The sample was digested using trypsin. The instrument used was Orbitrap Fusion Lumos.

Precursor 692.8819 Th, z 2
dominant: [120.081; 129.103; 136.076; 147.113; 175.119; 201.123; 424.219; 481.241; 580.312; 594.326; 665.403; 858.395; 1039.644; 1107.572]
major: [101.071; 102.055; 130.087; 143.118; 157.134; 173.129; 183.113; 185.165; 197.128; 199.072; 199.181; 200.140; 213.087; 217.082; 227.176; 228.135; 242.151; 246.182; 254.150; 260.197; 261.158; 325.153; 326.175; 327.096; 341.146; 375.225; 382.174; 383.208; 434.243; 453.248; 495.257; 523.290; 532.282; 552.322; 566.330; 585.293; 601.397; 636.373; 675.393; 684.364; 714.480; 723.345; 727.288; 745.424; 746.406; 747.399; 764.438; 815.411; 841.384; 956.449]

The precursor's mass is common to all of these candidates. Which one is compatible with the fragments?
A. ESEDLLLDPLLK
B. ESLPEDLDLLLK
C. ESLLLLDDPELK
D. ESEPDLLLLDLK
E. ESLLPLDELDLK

D
b and y ions that find a matching peak: 4 for A, 5 for B, 3 for C, 7 for D and 4 for E.

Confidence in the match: 0.99
Identified fragments: 147.113 is y1 +K | 260.197 is y2 +L | 375.225 is y3 +D | 601.397 is y5 +LL | 714.480 is y6 +L | 1039.644 is y9 +PDL | 217.082 is b2 +ES | 129.103 is y1-18 | 130.087 is y1-17 | 199.072 is b2-18 | 1107.572 is b10-18 | 102.055 is a1 | 684.364 is prec-17^2+ | 326.175 is internal PDL